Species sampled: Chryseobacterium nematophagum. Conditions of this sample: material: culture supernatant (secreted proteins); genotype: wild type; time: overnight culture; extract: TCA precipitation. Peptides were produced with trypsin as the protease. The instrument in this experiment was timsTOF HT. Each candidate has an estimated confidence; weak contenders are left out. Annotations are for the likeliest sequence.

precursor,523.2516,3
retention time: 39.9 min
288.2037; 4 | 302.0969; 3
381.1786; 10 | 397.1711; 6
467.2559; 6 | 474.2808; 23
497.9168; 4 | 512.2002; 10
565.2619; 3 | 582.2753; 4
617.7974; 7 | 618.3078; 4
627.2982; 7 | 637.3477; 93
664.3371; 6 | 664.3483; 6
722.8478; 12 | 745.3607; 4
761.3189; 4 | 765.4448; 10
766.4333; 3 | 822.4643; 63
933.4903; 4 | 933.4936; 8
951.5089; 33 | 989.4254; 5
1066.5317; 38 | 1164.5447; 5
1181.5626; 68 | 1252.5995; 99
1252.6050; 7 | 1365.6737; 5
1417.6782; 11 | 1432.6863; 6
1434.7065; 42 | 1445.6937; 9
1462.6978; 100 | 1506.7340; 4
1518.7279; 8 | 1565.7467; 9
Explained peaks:
637.35,y4+
822.46,y6+
951.51,y7+
474.28,y3+
765.44,y5+
933.49,y7-H2O+
467.26,y7-H2O++
288.20,y2+
Top hit: TNASNEEGKYWLR (0.99)
Matched intensity: 32%
Backbone bonds with an ion: 6 of 12
Source protein: T9SS C-terminal target domain-containing protein (D1631_13380, A0A3M7TID4)
Residues: 567-579
Taxon: Chryseobacterium nematophagum
Order not shown by the fragments: T1-E6, L12-R13